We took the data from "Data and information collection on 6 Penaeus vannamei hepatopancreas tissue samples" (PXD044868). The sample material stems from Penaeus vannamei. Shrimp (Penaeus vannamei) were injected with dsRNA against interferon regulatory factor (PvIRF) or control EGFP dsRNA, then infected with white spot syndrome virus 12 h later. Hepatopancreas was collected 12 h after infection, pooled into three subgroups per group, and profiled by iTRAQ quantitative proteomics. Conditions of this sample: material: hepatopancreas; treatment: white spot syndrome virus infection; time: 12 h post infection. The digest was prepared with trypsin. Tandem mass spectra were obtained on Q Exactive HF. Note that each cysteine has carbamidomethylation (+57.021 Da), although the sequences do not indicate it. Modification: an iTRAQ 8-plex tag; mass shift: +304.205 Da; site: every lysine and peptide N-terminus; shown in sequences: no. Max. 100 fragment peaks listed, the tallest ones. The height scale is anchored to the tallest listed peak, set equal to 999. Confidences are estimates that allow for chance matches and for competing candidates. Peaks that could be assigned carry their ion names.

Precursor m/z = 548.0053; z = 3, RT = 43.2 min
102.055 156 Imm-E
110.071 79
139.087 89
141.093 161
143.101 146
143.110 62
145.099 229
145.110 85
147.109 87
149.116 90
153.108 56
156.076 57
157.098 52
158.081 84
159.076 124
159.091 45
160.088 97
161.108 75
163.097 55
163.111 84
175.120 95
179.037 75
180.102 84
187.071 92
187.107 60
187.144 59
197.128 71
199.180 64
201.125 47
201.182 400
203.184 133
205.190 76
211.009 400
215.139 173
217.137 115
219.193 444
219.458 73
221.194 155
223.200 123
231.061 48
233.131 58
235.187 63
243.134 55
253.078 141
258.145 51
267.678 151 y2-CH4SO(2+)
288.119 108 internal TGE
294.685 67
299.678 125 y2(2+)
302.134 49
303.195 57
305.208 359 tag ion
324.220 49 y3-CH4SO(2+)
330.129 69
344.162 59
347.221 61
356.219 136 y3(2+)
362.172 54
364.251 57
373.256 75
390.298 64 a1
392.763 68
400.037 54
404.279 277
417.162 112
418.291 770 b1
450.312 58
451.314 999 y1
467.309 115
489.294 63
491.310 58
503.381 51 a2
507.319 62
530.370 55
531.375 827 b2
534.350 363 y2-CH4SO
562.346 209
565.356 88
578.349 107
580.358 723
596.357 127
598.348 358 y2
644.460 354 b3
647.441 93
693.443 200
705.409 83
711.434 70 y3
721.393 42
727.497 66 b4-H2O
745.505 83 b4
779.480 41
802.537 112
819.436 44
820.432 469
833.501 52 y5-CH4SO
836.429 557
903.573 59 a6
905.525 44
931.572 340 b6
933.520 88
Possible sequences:
* ILITGEIM[+15.9949]K [near certain]
PTMs: oxidation on M8
Monoisotopic mass: 1640.9996 Da
Error: -3.4 ppm
Backbone bonds with an ion: 7 of 8
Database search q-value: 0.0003
Protein match: CREG-like beta-barrel domain-containing protein (C7M84_014712, A0A3R7QH46)
Protein positions: 194-202
Species: Penaeus vannamei
Observed mass: 1640.994 Da
Residues whose order the peaks leave open: G5-E6